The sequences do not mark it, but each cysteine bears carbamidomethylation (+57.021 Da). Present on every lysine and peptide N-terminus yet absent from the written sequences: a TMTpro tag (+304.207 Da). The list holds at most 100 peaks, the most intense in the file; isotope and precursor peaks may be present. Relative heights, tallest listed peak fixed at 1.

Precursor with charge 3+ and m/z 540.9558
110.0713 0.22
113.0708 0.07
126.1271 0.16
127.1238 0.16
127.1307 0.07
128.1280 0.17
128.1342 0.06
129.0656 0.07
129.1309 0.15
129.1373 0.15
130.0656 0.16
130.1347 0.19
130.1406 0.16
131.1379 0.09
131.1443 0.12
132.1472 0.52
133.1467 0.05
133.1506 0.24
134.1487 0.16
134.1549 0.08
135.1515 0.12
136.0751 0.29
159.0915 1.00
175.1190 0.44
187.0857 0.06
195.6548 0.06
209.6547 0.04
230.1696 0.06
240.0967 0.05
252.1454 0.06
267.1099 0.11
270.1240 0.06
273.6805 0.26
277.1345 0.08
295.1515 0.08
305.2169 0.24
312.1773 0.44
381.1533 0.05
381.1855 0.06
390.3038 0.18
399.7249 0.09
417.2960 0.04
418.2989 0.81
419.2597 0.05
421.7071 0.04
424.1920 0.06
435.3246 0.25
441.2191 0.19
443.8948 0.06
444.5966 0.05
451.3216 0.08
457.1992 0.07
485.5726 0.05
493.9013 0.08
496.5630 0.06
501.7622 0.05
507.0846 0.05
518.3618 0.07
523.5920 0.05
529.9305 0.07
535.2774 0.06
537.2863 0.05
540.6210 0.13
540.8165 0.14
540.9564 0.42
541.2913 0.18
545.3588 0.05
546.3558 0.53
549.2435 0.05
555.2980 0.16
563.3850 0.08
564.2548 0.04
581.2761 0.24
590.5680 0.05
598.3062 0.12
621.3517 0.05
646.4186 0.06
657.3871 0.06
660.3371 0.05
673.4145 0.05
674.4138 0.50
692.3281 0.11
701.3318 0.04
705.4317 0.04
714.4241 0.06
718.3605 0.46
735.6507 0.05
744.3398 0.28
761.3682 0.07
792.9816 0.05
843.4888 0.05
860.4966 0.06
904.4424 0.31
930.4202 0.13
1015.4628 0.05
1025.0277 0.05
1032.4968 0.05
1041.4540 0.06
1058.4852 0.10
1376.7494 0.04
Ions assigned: 110.0713 immonium H | 126.1271 tag reporter | 127.1238 tag reporter | 127.1307 tag reporter | 128.1280 tag reporter | 128.1342 tag reporter | 129.1309 tag reporter | 129.1373 tag reporter | 130.1347 tag reporter | 130.1406 tag reporter | 131.1379 tag reporter | 131.1443 tag reporter | 132.1472 tag reporter | 133.1467 tag reporter | 133.1506 tag reporter | 134.1487 tag reporter | 134.1549 tag reporter | 135.1515 tag reporter | 136.0751 immonium Y | 159.0915 immonium W | 175.1190 y1 | 267.1099 internal EH | 295.1515 y2-NH3 | 312.1773 y2 | 381.1855 y5^2+ | 390.3038 a1 | 418.2989 b1 | 424.1920 y3-NH3 | 441.2191 y3 | 518.3618 a2 | 535.2774 parent-NH3^3+ | 540.9564 parent^3+ | 541.2913 parent^3+ 13C | 546.3558 b2 | 581.2761 y4-NH3 | 598.3062 y4 | 646.4186 a3 | 657.3871 b3-NH3 | 674.4138 b3 | 744.3398 y5-NH3 | 761.3682 y5 | 860.4966 b4 | 930.4202 y6-NH3 | 1058.4852 y7-NH3
Putative IDs:
- LQQWYR[Deamidated]EHR [probable]
Chemical formula: C67[13C]7H110N20[15N]2O19 | Precursor mass error: -2.3 ppm | Matched intensity: 66% | Bonds covered: 8 of 8 | Organism: Homo sapiens | Order not shown by the fragments: none

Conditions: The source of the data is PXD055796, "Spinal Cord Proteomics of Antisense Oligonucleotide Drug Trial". Sample organism: Homo sapiens. Conditions of this sample: run type: fraction series; material: spinal cord tissue; extract: high-pH reversed-phase peptide fraction; fraction: 87. Peptides were produced with trypsin as the protease. Measured on Orbitrap Astral (HCD).